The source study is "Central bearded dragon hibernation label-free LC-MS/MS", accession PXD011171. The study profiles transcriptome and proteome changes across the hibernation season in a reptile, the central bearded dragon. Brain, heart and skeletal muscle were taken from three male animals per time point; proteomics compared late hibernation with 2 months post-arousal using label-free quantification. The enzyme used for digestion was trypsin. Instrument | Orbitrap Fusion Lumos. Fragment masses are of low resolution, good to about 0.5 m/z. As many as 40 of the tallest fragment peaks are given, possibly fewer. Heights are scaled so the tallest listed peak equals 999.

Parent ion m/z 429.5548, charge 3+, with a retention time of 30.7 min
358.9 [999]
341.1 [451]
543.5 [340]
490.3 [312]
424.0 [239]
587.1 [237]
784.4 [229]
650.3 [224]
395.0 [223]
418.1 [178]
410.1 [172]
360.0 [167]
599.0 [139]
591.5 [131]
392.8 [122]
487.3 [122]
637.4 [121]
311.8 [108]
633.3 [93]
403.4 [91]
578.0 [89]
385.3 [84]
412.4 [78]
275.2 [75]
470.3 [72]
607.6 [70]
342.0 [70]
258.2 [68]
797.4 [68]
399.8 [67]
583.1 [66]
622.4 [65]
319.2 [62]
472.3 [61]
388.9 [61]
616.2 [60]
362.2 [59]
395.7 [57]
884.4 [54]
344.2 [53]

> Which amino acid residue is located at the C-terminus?
Lysine, written K.

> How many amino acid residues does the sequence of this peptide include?
The peptide has 10 residues.

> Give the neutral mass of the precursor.
Taking the proton mass 1.00728 off the m/z and then multiplying by 3 gives 1285.643 Da.

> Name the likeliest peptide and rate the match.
{"NSREYFSKQK": 0.99}

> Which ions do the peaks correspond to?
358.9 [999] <n/a>
341.1 [451] <n/a>
543.5 [340] <y8 2+>
490.3 [312] <y4>
424.0 [239] <n/a>
587.1 [237] <y9 2+>
784.4 [229] <n/a>
650.3 [224] <b5>
395.0 [223] <n/a>
418.1 [178] <n/a>
410.1 [172] <n/a>
360.0 [167] <n/a>
599.0 [139] <n/a>
591.5 [131] <n/a>
392.8 [122] <n/a>
487.3 [122] <b4>
637.4 [121] <y5>
311.8 [108] <n/a>
633.3 [93] <b5-NH3>
403.4 [91] <y3>
578.0 [89] <y9-H2O 2+>
385.3 [84] <y3-H2O>
412.4 [78] <n/a>
275.2 [75] <y2>
470.3 [72] <b4-NH3>
607.6 [70] <n/a>
342.0 [70] <n/a>
258.2 [68] <y2-NH3>
797.4 [68] <b6>
399.8 [67] <n/a>
583.1 [66] <n/a>
622.4 [65] <n/a>
319.2 [62] <y5 2+>
472.3 [61] <y4-H2O>
388.9 [61] <n/a>
616.2 [60] <n/a>
362.2 [59] <n/a>
395.7 [57] <n/a>
884.4 [54] <b7>
344.2 [53] <n/a>

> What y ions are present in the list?
y2, y3, y4, y5, y8 and y9.